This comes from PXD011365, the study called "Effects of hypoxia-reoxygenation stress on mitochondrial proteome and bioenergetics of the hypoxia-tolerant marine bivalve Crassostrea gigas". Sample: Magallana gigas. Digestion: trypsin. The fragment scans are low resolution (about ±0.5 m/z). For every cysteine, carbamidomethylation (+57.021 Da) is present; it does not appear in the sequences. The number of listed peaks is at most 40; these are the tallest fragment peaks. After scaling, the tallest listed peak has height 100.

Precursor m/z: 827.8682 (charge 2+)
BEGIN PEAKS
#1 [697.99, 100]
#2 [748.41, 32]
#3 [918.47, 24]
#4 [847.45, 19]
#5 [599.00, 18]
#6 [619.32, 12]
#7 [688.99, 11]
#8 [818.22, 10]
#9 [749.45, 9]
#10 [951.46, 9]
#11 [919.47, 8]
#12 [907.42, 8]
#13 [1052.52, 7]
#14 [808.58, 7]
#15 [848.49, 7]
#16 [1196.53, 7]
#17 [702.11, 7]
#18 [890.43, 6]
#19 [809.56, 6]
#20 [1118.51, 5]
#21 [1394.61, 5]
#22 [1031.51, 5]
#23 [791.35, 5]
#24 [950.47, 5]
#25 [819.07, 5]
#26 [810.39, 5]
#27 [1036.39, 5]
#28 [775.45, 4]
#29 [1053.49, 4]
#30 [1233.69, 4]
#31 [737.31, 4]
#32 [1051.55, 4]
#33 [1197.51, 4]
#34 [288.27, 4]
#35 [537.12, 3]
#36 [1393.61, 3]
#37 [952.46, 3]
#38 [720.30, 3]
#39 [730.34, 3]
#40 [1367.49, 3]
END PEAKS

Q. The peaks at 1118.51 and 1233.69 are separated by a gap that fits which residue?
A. Delta = 115.18; match: aspartate (D) (residue mass 115.03).

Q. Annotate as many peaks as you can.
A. y2 288.27; y5 619.32; y6 748.41; y7 847.45; y8 918.47; y9 1031.51; y10 1118.51; y11 1233.69; y12 1393.61; b4 537.12; b6 737.31; b8 907.42; b9 1036.39; b12 1367.49; y6-18 730.34; b6-17 720.30; b7-17 791.35; b8-17 890.43; y6 iso1 749.45; y7 iso1 848.49; y8 iso1 919.47

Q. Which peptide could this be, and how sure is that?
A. FNCDSLAVESEDLR (90%)